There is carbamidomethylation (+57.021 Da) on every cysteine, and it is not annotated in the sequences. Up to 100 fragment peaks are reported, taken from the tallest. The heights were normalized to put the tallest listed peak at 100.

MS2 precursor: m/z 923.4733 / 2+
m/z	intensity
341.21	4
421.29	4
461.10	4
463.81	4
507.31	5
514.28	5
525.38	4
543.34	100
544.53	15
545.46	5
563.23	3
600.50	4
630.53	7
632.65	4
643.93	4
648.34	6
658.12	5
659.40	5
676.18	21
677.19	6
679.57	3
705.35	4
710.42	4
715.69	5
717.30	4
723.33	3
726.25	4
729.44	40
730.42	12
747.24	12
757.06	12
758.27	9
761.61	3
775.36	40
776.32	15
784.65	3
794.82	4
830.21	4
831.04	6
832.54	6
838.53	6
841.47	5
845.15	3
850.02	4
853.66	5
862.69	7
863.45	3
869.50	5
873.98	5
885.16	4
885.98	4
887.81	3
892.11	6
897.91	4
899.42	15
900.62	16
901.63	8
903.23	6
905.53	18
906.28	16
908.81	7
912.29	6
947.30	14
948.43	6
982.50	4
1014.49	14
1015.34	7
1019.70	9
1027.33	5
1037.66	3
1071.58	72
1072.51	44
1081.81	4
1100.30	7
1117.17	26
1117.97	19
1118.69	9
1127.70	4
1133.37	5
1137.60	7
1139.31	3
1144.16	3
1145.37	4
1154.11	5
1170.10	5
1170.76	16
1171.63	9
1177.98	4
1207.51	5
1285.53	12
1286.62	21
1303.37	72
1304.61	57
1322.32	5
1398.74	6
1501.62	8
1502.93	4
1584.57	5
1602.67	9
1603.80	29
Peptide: VAGGYDLVGDGIWPTTPK (99%)
Modified residues: none
Calculated mass: 1844.9309 Da
Precursor error: +0.6 ppm
Explained intensity: 52%
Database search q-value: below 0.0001
Observed mass: 1844.932 Da
Fragment matches: 543.34 (y5); 544.53 (y5 isotope); 563.23 (b6); 648.34 (a7); 676.18 (b7); 677.19 (b7 isotope); 729.44 (y6); 730.42 (y6 isotope); 747.24 (a8); 775.36 (b8); 776.32 (b8 isotope); 832.54 (b9); 899.42 (y8); 947.30 (b10); 948.43 (b10 isotope); 1014.49 (y9); 1015.34 (y9 isotope); 1071.58 (y10); 1072.51 (y10 isotope); 1170.76 (y11); 1171.63 (y11 isotope); 1285.53 (b13-H2O); 1303.37 (b13); 1398.74 (y13); 1501.62 (b15); 1602.67 (b16)

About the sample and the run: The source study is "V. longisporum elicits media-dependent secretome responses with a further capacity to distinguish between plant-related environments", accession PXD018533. Source species: Verticillium longisporum. Sample details: strain: Vl43; material: culture supernatant (exoproteome); medium: simulated xylem medium; time: 4 days in test medium after 4 days pre-culture. Digest: trypsin. The instrument in this experiment was LTQ Orbitrap Velos; ions were fragmented by CID. Fragment masses are of low resolution, good to about 0.5 m/z.